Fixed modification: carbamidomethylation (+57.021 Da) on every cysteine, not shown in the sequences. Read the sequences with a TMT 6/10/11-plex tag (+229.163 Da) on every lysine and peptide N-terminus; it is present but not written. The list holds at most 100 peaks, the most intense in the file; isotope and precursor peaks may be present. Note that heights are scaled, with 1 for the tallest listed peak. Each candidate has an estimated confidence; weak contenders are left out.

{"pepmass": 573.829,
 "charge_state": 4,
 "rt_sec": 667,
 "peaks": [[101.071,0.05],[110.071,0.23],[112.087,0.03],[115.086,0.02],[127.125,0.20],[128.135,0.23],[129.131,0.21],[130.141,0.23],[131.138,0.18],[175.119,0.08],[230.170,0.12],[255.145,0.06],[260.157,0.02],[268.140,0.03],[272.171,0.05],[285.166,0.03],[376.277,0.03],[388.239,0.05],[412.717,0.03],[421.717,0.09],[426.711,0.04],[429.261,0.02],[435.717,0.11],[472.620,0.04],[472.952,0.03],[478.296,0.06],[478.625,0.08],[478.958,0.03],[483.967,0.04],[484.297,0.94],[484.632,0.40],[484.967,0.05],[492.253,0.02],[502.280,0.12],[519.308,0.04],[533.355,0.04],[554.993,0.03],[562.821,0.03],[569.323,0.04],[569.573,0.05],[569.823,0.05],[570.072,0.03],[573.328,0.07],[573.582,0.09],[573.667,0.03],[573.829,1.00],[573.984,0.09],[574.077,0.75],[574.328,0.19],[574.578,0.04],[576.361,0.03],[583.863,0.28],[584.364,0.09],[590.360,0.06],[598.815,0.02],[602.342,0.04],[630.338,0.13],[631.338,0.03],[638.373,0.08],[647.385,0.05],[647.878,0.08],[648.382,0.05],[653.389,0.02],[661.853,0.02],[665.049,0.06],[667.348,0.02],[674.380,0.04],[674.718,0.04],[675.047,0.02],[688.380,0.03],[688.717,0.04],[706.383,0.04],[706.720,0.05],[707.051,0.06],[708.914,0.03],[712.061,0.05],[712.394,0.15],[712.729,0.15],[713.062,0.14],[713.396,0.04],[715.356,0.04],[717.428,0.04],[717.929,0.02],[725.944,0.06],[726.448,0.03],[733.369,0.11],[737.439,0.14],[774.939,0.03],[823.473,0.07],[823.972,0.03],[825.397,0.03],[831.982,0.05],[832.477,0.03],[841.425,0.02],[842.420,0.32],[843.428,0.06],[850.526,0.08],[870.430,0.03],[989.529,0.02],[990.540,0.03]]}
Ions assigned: [(175.119, "y1+ +R"), (272.171, "y2+ +P"), (429.261, "y5++ +NNK"), (583.863, "y8++ +PVL"), (725.944, "y10++ +QR"), (484.297, "y10+++"), (831.982, "y12++ +PD"), (554.993, "y12+++"), (388.239, "b2+ +GT"), (502.280, "b3+ +N"), (630.338, "b4+ +Q"), (842.420, "b6+ +PD"), (661.853, "b10++"), (674.380, "b14+++"), (255.145, "y2-NH3+"), (717.428, "y10-NH3++"), (774.939, "y11-NH3++"), (823.473, "y12-NH3++"), (825.397, "b6-NH3+"), (602.342, "a4+"), (569.323, "p-H2O++++"), (569.573, "p-NH3++++"), (573.829, "p++++"), (285.166, "int QR"), (101.071, "immonium Q"), (112.087, "immonium R-NH3"), (230.170, "tag ion"), (127.125, "reporter ion"), (128.135, "reporter ion"), (129.131, "reporter ion"), (130.141, "reporter ion"), (131.138, "reporter ion"), (484.632, "y10+++ isotope"), (484.967, "y10+++ 2nd isotope"), (569.823, "p-NH3++++ isotope"), (570.072, "p-NH3++++ 2nd isotope"), (574.077, "p++++ isotope"), (574.328, "p++++ 2nd isotope"), (574.578, "p++++ 3rd isotope"), (584.364, "y8++ isotope"), (631.338, "b4+ isotope"), (674.718, "b14+++ isotope"), (675.047, "b14+++ 2nd isotope"), (717.929, "y10-NH3++ isotope"), (726.448, "y10++ isotope"), (823.972, "y12-NH3++ isotope"), (832.477, "y12++ isotope"), (843.428, "b6+ isotope")]
Peptide call: GTNQPDQRPVLNNKPR
Probability: 99%
Mods: only the fixed ones; Molecular formula: C92[13C]8H168N30[15N]2O29; Theoretical neutral mass: 2291.2864 Da; Cleavages seen: 9 of 15; Protein's organism: Gallus gallus; Precursor neutral mass: 2291.287 Da

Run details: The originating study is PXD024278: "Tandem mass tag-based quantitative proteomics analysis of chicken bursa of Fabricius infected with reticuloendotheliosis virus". Derived from Gallus gallus. Bursa ground in liquid nitrogen, TCA/acetone precipitation, SDS lysis, trypsin digestion, TMT labelling and pooling, high-pH reversed-phase fractionation into 6 fractions; nanoLC (EASY-nLC 1000) Q Exactive Plus DDA. Sample details: strain: specific-pathogen-free chicken; material: bursa of Fabricius; fraction: 5. Protease for the digest: trypsin. Spectra from Q Exactive Plus, fragmentation method HCD.